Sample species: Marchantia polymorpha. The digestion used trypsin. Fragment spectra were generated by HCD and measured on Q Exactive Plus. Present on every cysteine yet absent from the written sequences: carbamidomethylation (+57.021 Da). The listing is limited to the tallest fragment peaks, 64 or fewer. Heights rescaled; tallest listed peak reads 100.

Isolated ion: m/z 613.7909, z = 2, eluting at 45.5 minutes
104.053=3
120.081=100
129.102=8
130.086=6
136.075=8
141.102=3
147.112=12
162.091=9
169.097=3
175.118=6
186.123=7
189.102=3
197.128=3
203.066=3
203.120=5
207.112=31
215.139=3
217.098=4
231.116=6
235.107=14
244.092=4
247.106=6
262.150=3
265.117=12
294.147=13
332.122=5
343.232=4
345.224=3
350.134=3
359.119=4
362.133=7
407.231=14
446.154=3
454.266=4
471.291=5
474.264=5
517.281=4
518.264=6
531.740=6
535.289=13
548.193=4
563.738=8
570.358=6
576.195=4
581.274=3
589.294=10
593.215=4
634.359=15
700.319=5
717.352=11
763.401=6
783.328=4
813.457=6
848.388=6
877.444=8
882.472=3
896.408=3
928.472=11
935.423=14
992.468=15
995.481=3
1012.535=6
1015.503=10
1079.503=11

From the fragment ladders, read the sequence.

The precursor appears at m/z 613.7909 with charge 2+; its neutral mass is 1225.567 Da.

Beginning at water plus a proton (19.018), read the y ions from the C-terminus:
y1 147.112: +128.094 = K
y2 294.147: +147.035 = M(+15.99)
y3 407.231: +113.084 = L/I
y4 535.289: +128.058 = Q
y5 634.359: +99.070 = V
y6 763.401: +129.042 = E
y7 877.444: +114.043 = N
y8 992.468: +115.024 = D
y9 1079.503: +87.035 = S
From the last y ion to the whole peptide (MH+): 147.07 = F

b ions read from the N-terminal end; the starting point is a proton (1.007):
b2 235.107: +234.100 = possibly A + Y, or F + S, or H + P
b3 350.134: +115.027 = D
b5 593.215: +243.081 = possibly D + Q, or E + N, or G + W

The match is the peptide FSDNEVQLM[Oxidation]K. Its calculated mass is 1225.565 Da. The ladders do not distinguish L from I.

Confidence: 99%
Fragment annotation: M immonium at 104.053 | F immonium at 120.081 | y_1-H2O at 129.102 | y_1-NH3 at 130.086 | y_1 at 147.112 | int SD at 203.066 | a_2 at 207.112 | b_2-H2O at 217.098 | b_2 at 235.107 | int NE at 244.092 | y_2 at 294.147 | b_3-H2O at 332.122 | y_3-CH4SO at 343.232 | b_3 at 350.134 | int DNE at 359.119 | y_3 at 407.231 | int SDNE at 446.154 | y_4-CH4SO at 471.291 | y_4-H2O at 517.281 | y_4-NH3 at 518.264 | y_9-NH3 2+ at 531.740 | y_4 at 535.289 | y_5-CH4SO at 570.358 | b_5-NH3 at 576.195 | b_5 at 593.215 | y_5 at 634.359 | y_6 at 763.401 | y_7 at 877.444 | y_8-CH4SO at 928.472 | y_8 at 992.468 | y_9-CH4SO at 1015.503 | y_9 at 1079.503
Likely interfering peptide: EYSMQDEGLR (2+, m/z 614.27): y_1 at 175.118 | y_3 at 345.224 | y_4 at 474.264 | y_5 at 589.294 | y_6 at 717.352 | y_7 at 848.388 | y_8 at 935.423